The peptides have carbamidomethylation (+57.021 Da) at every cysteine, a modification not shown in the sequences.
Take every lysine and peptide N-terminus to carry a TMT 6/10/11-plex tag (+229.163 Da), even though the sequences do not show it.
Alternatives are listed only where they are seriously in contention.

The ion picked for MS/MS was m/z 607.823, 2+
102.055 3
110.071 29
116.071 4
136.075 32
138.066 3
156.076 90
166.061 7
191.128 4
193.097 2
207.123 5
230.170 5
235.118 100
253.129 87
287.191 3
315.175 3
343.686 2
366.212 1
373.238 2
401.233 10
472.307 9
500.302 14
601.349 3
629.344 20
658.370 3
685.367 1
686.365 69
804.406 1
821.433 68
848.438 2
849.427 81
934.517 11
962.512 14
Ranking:
1) GNVEGYIPH (very strong, 99%)
Mods: only the fixed ones
Chemical formula: C52[13C]4H84N13[15N]O16
Share of listed intensity explained: 96%
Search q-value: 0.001
Termini: one end was not made by the enzyme
Marked peaks:
102.055  Imm-E
110.071  Imm-H
136.075  Imm-Y
138.066  y1-H2O
156.076  y1
230.170  whole tag
235.118  y2-H2O
253.129  y2
287.191  b1
366.212  y3
373.238  a2
401.233  b2
472.307  a3
500.302  b3
601.349  a4
629.344  b4
658.370  a5
686.365  b5
821.433  a6
849.427  b6
934.517  a7
962.512  b7

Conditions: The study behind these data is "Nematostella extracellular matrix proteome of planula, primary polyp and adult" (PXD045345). The sample was taken from Nematostella vectensis. Digested with trypsin. Measurements were performed with Q Exactive as the instrument.